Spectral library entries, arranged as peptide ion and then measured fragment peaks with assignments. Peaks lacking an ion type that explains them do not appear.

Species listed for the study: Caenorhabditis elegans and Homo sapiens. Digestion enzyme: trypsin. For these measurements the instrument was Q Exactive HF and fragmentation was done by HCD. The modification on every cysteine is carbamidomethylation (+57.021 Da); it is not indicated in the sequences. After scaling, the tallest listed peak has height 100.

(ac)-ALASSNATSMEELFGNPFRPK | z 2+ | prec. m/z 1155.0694
185.129: 5 <LA internal>
227.139: 100 <b2>
244.166: 13 <y2>
254.150: 7 <LAS-18 internal>
272.160: 6 <LAS internal>
298.176: 84 <b3>
360.151: 10 <ASSN internal>
367.198: 22 <b4-18>
385.208: 29 <b4>
400.268: 9 <y3>
401.229: 7 <PFR internal>
454.230: 18 <b5-18>
568.272: 8 <b6-18>
644.389: 41 <y5>
657.321: 45 <b7>
758.434: 7 <y6>
815.455: 33 <y7>
827.397: 6 <b9-18>
962.523: 27 <y8>
1075.608: 20 <y9>
1204.650: 19 <y10>
1333.690: 21 <y11>
1464.735: 18 <y12>
1551.766: 36 <y13>
1652.812: 37 <y14>
1723.850: 19 <y15>
1837.899: 14 <y16>
1924.936: 14 <y17>
1994.938: 6 <y18-17>
2011.961: 18 <y18>
2082.987: 5 <y19>
Assignment confidence: 99%

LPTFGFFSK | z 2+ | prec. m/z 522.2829
84.081: 17 <imm(K-17)>
86.097: 100 <imm(L/I)>
120.081: 65 <imm(F)>
129.102: 32 <y1-18>
130.086: 17 <y1-17>
147.113: 34 <y1>
171.113: 41 <PT-28 internal>
181.096: 10 <PT-18 internal>
183.149: 33 <a2>
199.108: 31 <PT internal>
211.144: 27 <b2>
216.136: 10 <y2-18>
221.129: 11 <TF-28 internal>
234.145: 28 <y2>
249.123: 7 <TF internal>
306.145: 7 <TFG internal>
352.166: 14 <FGF internal>
381.213: 24 <y3>
453.212: 6 <TFGF internal>
456.733: 6 <y8-18^2>
465.740: 46 <y8^2>
528.279: 8 <y4>
550.266: 6 <PTFGF internal>
585.304: 36 <y5>
732.374: 48 <y6>
815.412: 6 <y7-18>
833.420: 52 <y7>
930.469: 14 <y8>
Assignment confidence: 99%

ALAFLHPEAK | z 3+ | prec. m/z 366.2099
84.081: 21 <imm(K-17)>
86.097: 100 <imm(L/I)>
110.072: 30 <imm(H)>
120.081: 45 <imm(F)>
129.102: 26 <y1-18>
130.087: 18 <y1-17>
147.113: 22 <y1>
157.134: 60 <a2>
185.128: 17 <b2>
191.118: 26 <AF-28 internal>
201.124: 7 <y2-17>
218.150: 20 <y2>
219.113: 14 <AF internal>
227.103: 7 <PE internal>
235.119: 6 <HP internal>
251.151: 8 <LH internal>
291.157: 7 <y5^2>
298.140: 6 <PEA internal>
444.246: 30 <y4>
563.294: 6 <y5-18>
581.305: 6 <y5>
694.390: 5 <y6>
Assignment confidence: 99%

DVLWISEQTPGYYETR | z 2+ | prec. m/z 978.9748
136.076: 13 <imm(Y)>
159.092: 77 <imm(W)>
175.119: 17 <y1>
187.108: 31 <a2>
215.103: 74 <b2>
272.176: 27 <LW-28 internal>
276.166: 29 <y2>
300.169: 34 <LW internal>
328.187: 92 <b3>
486.269: 9 <a4>
514.267: 50 <b4>
568.271: 11 <y4>
868.387: 7 <y7-17>
885.410: 83 <y7>
986.461: 34 <y8>
1114.524: 26 <y9>
1243.562: 17 <y10>
1312.573: 10 <y11-18>
1313.554: 10 <y11-17>
1330.590: 100 <y11>
1443.674: 48 <y12>
Assignment confidence: 99%